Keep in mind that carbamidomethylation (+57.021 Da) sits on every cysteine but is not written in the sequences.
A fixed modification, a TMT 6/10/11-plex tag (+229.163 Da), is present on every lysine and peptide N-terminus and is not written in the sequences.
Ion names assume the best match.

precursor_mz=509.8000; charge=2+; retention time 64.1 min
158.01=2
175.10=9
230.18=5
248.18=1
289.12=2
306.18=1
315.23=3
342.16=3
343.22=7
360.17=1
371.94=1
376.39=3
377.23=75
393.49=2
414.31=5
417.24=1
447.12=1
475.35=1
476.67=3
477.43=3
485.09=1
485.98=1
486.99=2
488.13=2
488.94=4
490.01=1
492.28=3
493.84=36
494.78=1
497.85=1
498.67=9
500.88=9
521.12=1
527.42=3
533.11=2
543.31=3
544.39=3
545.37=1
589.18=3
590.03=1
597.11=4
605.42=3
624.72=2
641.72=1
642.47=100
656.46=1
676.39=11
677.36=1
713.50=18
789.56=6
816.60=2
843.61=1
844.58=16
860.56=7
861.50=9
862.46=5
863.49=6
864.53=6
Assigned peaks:
| m/z | ion |
|---|---|
| 175.10 | y1 |
| 315.23 | a1 |
| 343.22 | b1 |
| 377.23 | y3 |
| 414.31 | b2 |
| 492.28 | y4 |
| 500.88 | p-H2O²⁺ |
| 527.42 | b3 |
| 605.42 | y5 |
| 642.47 | b4 |
| 676.39 | y6 |
| 677.36 | y6 13C |
| 713.50 | b5 |
| 844.58 | b6 |
Peptide call: LALDAMR (very high)
Modifications: only the fixed ones
Calculated monoisotopic mass: 1017.5844 Da
Explained intensity: 63%
Backbone bonds with an ion: 6 of 6
From protein: Proto-oncogene vav (VAV1, P15498)
Species: Homo sapiens
Measured neutral mass: 1017.585 Da
Residues whose order the peaks leave open: none

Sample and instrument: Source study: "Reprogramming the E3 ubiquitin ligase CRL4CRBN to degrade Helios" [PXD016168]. Origin (species): Homo sapiens. Conditions of this sample: run type: fraction series; strain: Jurkat; material: cells; health: T-cell acute lymphoblastic leukemia cell line; time: 4 hours; tmt channels: vehicle (DMSO) x3, ALV1 1 µM, ALV2 1 µM; fraction: 11. Digestion: trypsin. The fragmentation method was CID, and the measurements were made on Orbitrap Fusion Lumos. The fragment scans are low resolution (about ±0.5 m/z).